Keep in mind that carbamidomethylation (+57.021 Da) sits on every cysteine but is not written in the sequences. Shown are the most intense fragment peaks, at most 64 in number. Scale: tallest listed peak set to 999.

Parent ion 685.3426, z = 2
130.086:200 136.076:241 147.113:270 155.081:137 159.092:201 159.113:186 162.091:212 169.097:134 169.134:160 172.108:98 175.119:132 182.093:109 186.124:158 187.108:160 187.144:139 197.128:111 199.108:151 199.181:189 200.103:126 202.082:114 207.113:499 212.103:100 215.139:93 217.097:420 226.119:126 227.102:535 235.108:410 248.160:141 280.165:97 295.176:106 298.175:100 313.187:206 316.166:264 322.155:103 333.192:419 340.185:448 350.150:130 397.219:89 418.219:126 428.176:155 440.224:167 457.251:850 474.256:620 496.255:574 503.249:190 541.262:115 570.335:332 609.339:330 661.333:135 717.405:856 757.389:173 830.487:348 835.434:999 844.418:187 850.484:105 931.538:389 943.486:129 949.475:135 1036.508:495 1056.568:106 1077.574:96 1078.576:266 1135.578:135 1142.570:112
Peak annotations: 147.113 (y1) | 333.192 (y2) | 496.255 (y3) | 609.339 (y4) | 835.434 (y6) | 418.219 (y6(2+)) | 949.475 (y7) | 1036.508 (y8) | 1135.578 (y9) | 235.108 (b2) | 130.086 (y1-NH3) | 217.097 (b2-H2O) | 316.166 (b3-H2O) | 207.113 (a2) | 340.185 (internal PEI) | 428.176 (internal SNPE) | 503.249 (internal PEIY) | 136.076 (imm Y) | 159.092 (imm W)
Hits:
  FSVSNPEIYWK (prob. 0.99)
Modifications: none; Theoretical neutral mass: 1368.6714 Da; Precursor error: -0.6 ppm; Matched intensity: 42%; Cleavages seen: 8 of 10; Protein: Acetyl-coenzyme A synthetase (KK1_011436, A0A151TDT7); Position in protein: 122-132; Order not fixed by the main ion series: F1-S2, P6-E7

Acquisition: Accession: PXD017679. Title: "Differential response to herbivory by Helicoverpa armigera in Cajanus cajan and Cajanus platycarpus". The specimen is from Cajanus cajan. Sample details: material: leaf. Protease: trypsin. The peptides were measured on Q Exactive HF.